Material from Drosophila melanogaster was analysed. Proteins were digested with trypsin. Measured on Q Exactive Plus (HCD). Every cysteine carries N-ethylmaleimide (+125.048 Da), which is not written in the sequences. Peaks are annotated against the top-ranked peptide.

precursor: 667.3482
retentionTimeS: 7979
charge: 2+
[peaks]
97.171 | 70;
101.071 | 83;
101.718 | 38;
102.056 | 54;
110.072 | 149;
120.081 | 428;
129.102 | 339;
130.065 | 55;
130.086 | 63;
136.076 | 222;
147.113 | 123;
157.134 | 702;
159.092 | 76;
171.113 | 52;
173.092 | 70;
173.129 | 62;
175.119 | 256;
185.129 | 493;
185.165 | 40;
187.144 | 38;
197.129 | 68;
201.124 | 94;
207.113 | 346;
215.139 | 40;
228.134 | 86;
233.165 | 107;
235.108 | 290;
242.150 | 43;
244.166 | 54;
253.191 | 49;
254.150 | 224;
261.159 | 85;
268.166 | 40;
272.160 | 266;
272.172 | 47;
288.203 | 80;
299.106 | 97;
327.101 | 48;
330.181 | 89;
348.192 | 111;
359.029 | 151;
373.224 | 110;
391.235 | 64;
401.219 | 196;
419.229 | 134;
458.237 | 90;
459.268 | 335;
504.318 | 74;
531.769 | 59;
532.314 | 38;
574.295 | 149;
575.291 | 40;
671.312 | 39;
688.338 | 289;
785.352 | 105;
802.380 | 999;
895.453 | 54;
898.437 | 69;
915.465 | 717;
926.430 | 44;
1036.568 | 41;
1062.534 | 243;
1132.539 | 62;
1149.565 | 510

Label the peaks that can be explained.
mz,ion
120.08,Imm-F
157.13,a2
173.13,internal-LS-CO
175.12,y1
185.13,b2
201.12,internal-LS
207.11,internal-SF-CO
228.13,internal-LN
233.17,internal-FL-CO
235.11,internal-SF
244.17,a3
254.15,b3-H2O
261.16,internal-FL
272.16,b3
288.20,y2
330.18,internal-LSF-H2O
348.19,internal-LSF
391.24,a4
401.22,b4-H2O
419.23,b4
458.24,y8^2
459.27,y4
504.32,a5
531.77,y9^2
532.31,b5
574.30,y5
575.29,y10^2
671.31,y6-NH3
688.34,y6
785.35,y7-NH3
802.38,y7
898.44,y8-NH3
915.47,y8
1062.53,y9
1132.54,y10-NH3
1149.57,y10

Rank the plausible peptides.
1) ALSFLNNDGNLR - 99%

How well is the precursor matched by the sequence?
From the calculated m/z, 667.3466, an error of +2.4 ppm follows.

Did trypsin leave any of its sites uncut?
None present.

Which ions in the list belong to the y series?
y1, y2, y4, y5, y6, y7, y8, y9 and y10.

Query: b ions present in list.
b2, b3, b4 and b5.